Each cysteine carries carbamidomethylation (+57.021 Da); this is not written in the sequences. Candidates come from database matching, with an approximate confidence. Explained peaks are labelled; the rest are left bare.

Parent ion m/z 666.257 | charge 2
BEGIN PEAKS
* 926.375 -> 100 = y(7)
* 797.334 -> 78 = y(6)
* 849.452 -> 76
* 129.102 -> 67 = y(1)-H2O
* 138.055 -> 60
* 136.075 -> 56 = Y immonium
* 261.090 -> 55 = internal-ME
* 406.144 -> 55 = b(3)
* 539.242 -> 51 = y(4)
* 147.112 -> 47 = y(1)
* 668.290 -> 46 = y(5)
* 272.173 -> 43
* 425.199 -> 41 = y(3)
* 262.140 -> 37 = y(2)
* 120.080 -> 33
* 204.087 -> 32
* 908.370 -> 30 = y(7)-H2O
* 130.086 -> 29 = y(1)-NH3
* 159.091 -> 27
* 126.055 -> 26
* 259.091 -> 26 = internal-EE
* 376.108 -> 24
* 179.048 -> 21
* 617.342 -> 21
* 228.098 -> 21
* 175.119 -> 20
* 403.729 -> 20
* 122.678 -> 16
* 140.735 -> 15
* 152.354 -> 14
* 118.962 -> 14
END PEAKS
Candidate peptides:
  [Gln->pyro-Glu]-QYMEEENYDK | 0.99
Formula: C57H78N12O23S; Calculated monoisotopic mass: 1330.5023 Da; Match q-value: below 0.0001; Protein's organism: Homo sapiens; Residues the ladder does not order: Q1-M3

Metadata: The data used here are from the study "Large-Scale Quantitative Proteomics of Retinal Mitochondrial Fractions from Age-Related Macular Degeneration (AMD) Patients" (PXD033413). Sample origin: Homo sapiens. Sample conditions: material: retinal pigment epithelium, organelle-enriched fraction; clinical group: no AMD (Minnesota Grading System stage 1). The proteins had been digested by trypsin. Instrument for these spectra: Orbitrap Fusion Lumos.